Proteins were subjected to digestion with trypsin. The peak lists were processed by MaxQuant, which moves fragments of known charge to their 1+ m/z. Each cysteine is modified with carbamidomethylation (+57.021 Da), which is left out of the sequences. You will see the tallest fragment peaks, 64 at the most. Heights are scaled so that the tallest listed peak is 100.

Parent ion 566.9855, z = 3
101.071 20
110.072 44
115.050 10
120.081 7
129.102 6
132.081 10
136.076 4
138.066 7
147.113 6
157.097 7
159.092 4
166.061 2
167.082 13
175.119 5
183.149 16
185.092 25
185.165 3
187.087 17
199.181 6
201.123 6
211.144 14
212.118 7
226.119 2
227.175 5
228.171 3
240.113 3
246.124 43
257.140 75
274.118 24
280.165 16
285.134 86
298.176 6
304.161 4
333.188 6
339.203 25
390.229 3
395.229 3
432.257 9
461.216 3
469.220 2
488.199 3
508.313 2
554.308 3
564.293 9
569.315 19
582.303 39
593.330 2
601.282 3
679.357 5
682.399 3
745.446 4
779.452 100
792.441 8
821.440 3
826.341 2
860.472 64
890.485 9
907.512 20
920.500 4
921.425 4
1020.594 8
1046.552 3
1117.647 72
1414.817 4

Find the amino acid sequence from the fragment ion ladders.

At charge 3+, a precursor m/z of 566.9855 gives a neutral mass of 1697.935 Da.

Stepping through the y ions from the C-terminus, beginning from water plus a proton (19.018):
y1 175.119: +156.101 = R
y3 333.188: +158.069 = a gap, perhaps A + S, or G + T
y4 432.257: +99.069 = V
y5 569.315: +137.058 = H
y6 682.399: +113.084 = L/I
y7 779.452: +97.053 = P
y8 907.512: +128.060 = Q
y9 1020.594: +113.082 = L/I
y10 1117.647: +97.053 = P
y? 1414.817: +297.170 = an unread stretch
Last y ion to whole peptide (MH+): 284.12 = a gap, perhaps F + H

Stepping through the b ions from the N-terminus, beginning from a proton (1.007):
b2 285.134: +284.127 = a gap, perhaps F + H
b4 469.220: +184.086 = a gap, perhaps P + S
b5 582.303: +113.083 = L/I
b6 679.357: +97.054 = P
b7 792.441: +113.084 = L/I
b8 920.500: +128.059 = Q

These steps get as far as <284.127><184.086>LPLQPLHV<158.069>R, leaving the gaps open. L stands for leucine or isoleucine, which have the same mass.

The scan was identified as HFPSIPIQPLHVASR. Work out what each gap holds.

- HF: calculated 284.127, observed 284.127
- PS: calculated 184.085, observed 184.086
- AS: calculated 158.069, observed 158.069
Total: 1697.937 Da calculated, 1697.935 Da from the precursor.

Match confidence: very strong, 99%
Annotation: 101.071 is imm Q | 110.072 is imm H | 120.081 is imm F | 157.097 is int(PS-CO) | 167.082 is int(PS-H2O) | 175.119 is y1 | 183.149 is int(IP-CO) | 185.092 is int(PS) | 201.123 is int(SI) | 211.144 is int(IP) | 226.119 is int(QP) | 257.140 is a2 | 280.165 is int(PSI-H2O) | 285.134 is b2 | 298.176 is int(PSI) | 333.188 is y3 | 339.203 is int(PIQ) | 390.229 is y7++ | 395.229 is int(PSIP) | 432.257 is y4 | 469.220 is b4 | 508.313 is int(PSIPI) | 554.308 is a5 | 564.293 is b5-H2O | 569.315 is y5 | 582.303 is b5 | 679.357 is b6 | 682.399 is y6 | 779.452 is y7 | 792.441 is b7 | 890.485 is y8-NH3 | 907.512 is y8 | 920.500 is b8 | 1020.594 is y9 | 1117.647 is y10 | 1414.817 is y13